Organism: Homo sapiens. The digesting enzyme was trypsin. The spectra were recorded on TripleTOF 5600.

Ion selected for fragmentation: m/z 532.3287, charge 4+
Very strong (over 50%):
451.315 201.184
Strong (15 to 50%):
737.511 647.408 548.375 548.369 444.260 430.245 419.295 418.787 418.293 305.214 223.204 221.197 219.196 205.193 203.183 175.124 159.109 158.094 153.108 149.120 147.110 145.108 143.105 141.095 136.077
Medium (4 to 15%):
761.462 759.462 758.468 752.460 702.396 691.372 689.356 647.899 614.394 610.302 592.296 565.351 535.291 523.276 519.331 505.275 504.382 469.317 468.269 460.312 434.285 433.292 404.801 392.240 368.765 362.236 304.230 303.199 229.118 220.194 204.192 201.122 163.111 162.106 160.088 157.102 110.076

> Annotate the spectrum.
451.315 y1 +K[iTRAQ8plex]
548.369 y2 +P
303.199 y3(2+) +G
737.511 b1 +[iTRAQ8plex]-K[iTRAQ8plex]
418.787 b2(2+) +V
469.317 b3(2+) +T
647.408 b6(2+) +QLD
761.462 b8(2+) +LD
434.285 y1-NH3
702.396 y4-H2O
460.312 b3-H2O(2+)
752.460 b8-H2O(2+)
305.214 cleaved tag

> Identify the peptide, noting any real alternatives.
[iTRAQ8plex]-K[iTRAQ8plex]VTQLDLDGPK[iTRAQ8plex] [almost certain]

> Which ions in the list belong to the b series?
b1, b2, b3, b6 and b8.

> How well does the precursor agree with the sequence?
The error is -0.8 ppm relative to the theoretical m/z of 532.3291.